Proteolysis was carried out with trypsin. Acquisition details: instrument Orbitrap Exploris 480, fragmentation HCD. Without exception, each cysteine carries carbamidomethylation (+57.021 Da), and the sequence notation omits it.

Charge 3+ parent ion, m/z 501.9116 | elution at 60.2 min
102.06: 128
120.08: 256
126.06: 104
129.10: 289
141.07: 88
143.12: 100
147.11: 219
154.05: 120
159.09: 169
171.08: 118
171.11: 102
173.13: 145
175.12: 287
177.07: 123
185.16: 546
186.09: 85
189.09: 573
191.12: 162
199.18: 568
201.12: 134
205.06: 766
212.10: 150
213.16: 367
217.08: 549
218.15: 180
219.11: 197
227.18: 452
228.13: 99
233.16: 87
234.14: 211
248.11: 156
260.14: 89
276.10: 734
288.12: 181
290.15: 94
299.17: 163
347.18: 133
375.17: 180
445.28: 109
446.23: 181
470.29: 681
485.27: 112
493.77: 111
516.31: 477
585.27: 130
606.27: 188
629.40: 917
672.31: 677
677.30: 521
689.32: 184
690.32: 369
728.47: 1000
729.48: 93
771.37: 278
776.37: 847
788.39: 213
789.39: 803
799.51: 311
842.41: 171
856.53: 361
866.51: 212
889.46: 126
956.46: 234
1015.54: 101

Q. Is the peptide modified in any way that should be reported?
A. No, none.

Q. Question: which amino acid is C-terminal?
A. Arginine [R].

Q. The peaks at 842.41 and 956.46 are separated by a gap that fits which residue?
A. Subtraction gives 114.05, which matches the residue mass of asparagine (N) (114.04).

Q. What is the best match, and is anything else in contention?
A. SEAFLNAVSGTHDR
Match probability: 99%

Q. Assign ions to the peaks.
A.
mz,ion
102.06,immonium E
120.08,immonium F
175.12,y1
189.09,a2
217.08,b2
288.12,b3
290.15,y2
585.27,y5
672.31,y6
771.37,y7
842.41,y8
956.46,y9
Probably co-isolated: M(ox)GAVLANIAK (2+), giving y1 147.11, b2 205.06, y2 218.15, b3 276.10, y5 516.31, y6 629.40, y7 728.47, y8 799.51, y9 856.53